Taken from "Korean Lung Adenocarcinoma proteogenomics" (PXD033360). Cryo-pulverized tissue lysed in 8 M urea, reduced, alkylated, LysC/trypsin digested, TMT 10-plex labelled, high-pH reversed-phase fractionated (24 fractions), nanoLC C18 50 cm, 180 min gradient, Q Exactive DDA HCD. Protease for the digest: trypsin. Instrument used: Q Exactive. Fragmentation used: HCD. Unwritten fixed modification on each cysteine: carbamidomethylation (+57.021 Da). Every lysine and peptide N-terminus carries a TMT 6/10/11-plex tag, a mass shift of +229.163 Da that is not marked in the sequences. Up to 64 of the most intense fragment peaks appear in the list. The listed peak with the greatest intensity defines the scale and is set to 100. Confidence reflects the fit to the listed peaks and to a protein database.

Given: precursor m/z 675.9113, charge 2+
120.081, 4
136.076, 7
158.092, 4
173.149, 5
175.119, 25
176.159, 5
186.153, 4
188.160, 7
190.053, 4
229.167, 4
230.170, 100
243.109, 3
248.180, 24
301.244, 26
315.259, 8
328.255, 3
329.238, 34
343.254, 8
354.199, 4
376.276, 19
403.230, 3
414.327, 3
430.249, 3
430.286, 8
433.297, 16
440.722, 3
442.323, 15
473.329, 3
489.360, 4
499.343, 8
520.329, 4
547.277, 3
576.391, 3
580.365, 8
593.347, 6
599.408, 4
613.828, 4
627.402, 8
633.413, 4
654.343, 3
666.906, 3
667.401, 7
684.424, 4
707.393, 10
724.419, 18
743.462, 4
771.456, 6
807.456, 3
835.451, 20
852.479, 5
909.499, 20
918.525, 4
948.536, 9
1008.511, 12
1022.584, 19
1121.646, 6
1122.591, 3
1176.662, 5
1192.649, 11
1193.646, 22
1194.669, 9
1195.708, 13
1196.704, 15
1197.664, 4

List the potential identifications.
VLGQGSFGK, probability 0.99

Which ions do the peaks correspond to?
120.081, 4 imm F
136.076, 7 unknown
158.092, 4 unknown
173.149, 5 unknown
175.119, 25 unknown
176.159, 5 unknown
186.153, 4 unknown
188.160, 7 unknown
190.053, 4 unknown
229.167, 4 unknown
230.170, 100 tag ion
243.109, 3 int GQG
248.180, 24 unknown
301.244, 26 a1
315.259, 8 unknown
328.255, 3 unknown
329.238, 34 b1
343.254, 8 unknown
354.199, 4 y5-NH3 2+
376.276, 19 y1
403.230, 3 unknown
414.327, 3 a2
430.249, 3 unknown
430.286, 8 unknown
433.297, 16 y2
440.722, 3 unknown
442.323, 15 b2
473.329, 3 unknown
489.360, 4 unknown
499.343, 8 b3
520.329, 4 unknown
547.277, 3 unknown
576.391, 3 unknown
580.365, 8 y3
593.347, 6 unknown
599.408, 4 a4
613.828, 4 unknown
627.402, 8 b4
633.413, 4 unknown
654.343, 3 unknown
666.906, 3 p-H2O 2+
667.401, 7 y4
684.424, 4 b5
707.393, 10 y5-NH3
724.419, 18 y5
743.462, 4 a6
771.456, 6 b6
807.456, 3 unknown
835.451, 20 y6-NH3
852.479, 5 y6
909.499, 20 y7
918.525, 4 b7
948.536, 9 unknown
1008.511, 12 unknown
1022.584, 19 y8
1121.646, 6 unknown
1122.591, 3 unknown
1176.662, 5 unknown
1192.649, 11 unknown
1193.646, 22 unknown
1194.669, 9 unknown
1195.708, 13 unknown
1196.704, 15 unknown
1197.664, 4 unknown

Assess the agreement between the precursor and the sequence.
The mass error is +0.6 ppm, as the calculated m/z is 675.9109.